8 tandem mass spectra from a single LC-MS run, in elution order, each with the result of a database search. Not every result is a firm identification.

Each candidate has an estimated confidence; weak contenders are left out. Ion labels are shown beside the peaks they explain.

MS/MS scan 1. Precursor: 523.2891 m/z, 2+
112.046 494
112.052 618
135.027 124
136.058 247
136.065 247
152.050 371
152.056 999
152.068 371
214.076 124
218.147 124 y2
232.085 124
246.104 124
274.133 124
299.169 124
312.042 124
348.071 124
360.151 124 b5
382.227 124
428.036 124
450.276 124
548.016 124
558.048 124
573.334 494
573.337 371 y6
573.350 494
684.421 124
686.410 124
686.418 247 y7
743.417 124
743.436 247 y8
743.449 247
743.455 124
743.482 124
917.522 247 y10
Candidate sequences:
  GASSGLGLNAAK (likely, 80%)

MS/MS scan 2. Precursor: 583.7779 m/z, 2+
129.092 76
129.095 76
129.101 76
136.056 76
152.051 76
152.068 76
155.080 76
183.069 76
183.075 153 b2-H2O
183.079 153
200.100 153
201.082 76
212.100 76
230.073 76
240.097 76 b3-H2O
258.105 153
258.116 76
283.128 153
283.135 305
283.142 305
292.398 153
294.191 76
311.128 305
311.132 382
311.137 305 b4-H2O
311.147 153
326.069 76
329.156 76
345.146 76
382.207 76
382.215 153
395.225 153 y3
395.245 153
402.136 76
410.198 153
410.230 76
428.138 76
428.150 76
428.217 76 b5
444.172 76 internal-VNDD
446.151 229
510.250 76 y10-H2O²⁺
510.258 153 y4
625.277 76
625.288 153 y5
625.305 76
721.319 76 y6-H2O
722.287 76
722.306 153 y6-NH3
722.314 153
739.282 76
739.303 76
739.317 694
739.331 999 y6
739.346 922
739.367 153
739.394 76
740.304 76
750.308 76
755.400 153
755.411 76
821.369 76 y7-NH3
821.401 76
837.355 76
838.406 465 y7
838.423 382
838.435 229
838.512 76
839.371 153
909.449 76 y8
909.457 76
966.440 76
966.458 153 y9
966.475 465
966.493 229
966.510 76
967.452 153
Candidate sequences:
  EAGAVNDDTFK (near certain, 99%)
Species: Chlamydomonas reinhardtii

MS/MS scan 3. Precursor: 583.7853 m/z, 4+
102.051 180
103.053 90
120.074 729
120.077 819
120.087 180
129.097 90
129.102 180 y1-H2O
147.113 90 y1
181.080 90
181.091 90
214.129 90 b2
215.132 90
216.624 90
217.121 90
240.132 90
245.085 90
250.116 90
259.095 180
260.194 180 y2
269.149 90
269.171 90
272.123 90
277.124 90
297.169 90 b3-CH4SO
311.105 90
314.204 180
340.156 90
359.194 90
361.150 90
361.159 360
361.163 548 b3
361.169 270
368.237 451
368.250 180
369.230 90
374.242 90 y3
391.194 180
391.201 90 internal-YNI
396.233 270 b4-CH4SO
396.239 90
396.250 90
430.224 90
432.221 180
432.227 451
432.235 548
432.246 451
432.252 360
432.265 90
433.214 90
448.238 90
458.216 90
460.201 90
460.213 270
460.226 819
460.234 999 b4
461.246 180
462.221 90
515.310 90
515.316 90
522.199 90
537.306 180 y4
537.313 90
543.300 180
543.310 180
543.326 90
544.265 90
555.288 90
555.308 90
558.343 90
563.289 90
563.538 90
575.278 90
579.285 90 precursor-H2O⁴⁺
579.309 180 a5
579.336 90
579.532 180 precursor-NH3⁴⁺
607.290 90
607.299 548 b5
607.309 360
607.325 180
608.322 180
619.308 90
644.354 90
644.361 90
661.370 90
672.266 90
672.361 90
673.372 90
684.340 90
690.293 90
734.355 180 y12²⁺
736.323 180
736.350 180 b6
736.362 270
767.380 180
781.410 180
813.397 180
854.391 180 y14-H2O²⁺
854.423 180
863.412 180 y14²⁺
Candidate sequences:
  RGM(+15.99)VFEEMQRPGTPM(+31.99)YNIK (toss-up, 45%)
  RGM(+15.99)VFEEM(+31.99)QRPGTPMYNIK (toss-up, 45%)
The peaks do not settle the modification site.
Species: Chlamydomonas reinhardtii

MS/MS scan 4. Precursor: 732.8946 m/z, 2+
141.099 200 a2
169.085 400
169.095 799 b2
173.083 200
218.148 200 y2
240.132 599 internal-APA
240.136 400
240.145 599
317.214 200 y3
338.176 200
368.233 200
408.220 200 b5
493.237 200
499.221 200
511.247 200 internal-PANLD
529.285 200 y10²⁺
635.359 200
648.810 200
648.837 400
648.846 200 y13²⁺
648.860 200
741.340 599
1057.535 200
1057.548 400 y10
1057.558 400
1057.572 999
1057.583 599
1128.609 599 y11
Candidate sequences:
  PAPAAPANLDTEVAK (very likely, 85%)
Species: Chlamydomonas reinhardtii

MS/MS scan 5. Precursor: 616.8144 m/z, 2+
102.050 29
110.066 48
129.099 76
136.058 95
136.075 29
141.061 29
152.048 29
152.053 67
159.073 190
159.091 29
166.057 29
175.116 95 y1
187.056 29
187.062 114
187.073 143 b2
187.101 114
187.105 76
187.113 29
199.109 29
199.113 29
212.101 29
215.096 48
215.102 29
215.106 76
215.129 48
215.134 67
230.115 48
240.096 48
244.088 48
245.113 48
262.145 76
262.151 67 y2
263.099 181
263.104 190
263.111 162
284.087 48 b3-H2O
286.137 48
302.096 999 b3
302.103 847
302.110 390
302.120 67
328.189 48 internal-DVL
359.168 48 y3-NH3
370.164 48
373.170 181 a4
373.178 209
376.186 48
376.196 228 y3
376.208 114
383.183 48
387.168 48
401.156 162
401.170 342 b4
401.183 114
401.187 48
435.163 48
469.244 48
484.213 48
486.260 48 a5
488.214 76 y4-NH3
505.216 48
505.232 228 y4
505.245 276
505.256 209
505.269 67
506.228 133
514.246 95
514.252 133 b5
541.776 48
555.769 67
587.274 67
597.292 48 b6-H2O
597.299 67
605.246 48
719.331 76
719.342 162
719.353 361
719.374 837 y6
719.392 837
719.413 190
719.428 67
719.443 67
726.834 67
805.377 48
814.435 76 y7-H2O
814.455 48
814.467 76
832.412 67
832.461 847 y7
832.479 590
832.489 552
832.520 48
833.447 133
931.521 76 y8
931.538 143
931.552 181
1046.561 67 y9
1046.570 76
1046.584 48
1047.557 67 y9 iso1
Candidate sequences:
  DADVLTIENSR (near certain, 99%)

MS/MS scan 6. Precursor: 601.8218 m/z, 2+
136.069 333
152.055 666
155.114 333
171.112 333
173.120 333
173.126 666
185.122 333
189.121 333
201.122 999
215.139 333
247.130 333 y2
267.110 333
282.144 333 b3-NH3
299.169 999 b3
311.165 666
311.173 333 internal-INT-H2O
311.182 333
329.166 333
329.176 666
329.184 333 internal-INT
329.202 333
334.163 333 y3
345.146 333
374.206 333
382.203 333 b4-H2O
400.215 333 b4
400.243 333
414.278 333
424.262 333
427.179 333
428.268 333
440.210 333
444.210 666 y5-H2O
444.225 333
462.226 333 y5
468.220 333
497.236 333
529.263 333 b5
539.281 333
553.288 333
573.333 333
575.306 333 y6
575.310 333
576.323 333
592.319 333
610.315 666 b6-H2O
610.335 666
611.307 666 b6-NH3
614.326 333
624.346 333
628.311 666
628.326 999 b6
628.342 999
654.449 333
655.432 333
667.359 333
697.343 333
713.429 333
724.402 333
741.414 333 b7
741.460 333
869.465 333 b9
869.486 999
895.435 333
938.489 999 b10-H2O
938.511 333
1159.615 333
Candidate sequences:
  AINTEVIGASID (near certain, 99%)
Species: Chlamydomonas reinhardtii

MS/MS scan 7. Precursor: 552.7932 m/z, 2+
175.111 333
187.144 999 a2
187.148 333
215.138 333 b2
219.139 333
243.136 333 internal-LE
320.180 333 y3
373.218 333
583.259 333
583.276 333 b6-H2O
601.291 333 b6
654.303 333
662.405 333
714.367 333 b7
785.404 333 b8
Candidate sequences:
  TLEAEGIATSL (toss-up, 60%)

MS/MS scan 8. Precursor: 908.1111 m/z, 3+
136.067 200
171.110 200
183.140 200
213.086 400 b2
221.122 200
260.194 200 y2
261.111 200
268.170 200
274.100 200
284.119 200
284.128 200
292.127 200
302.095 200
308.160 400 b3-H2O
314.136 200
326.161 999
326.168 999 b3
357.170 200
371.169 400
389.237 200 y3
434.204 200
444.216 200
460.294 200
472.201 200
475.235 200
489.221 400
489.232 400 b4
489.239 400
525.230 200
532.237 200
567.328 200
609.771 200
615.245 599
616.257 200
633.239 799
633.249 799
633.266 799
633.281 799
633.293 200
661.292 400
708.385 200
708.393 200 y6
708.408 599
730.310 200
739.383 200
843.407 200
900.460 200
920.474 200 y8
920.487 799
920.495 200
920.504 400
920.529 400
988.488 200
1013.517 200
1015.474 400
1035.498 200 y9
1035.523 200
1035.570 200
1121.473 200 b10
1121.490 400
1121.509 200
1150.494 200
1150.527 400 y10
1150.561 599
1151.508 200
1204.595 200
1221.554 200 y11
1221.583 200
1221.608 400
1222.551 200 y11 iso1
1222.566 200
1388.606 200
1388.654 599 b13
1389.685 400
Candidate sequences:
  DPLYPGESFDPLGLADDPDTFAELK (near certain, 99%)

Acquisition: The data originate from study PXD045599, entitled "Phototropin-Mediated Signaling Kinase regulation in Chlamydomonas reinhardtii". Organism(s): Chlamydomonas reinhardtii. Phosphoproteomics of Chlamydomonas reinhardtii wild type and phototropin mutant cells to find kinases in the phototropin signaling pathway. Cells were dark acclimated and then exposed to blue light. Cell lysis, methanol-chloroform precipitation, trypsin digestion, C18 cleanup, Fe-IMAC phosphopeptide enrichment, nanoUPLC C18 separation, TripleTOF 5600, label-free. The proteins were cleaved with trypsin. Tandem mass spectra were obtained on TripleTOF 5600.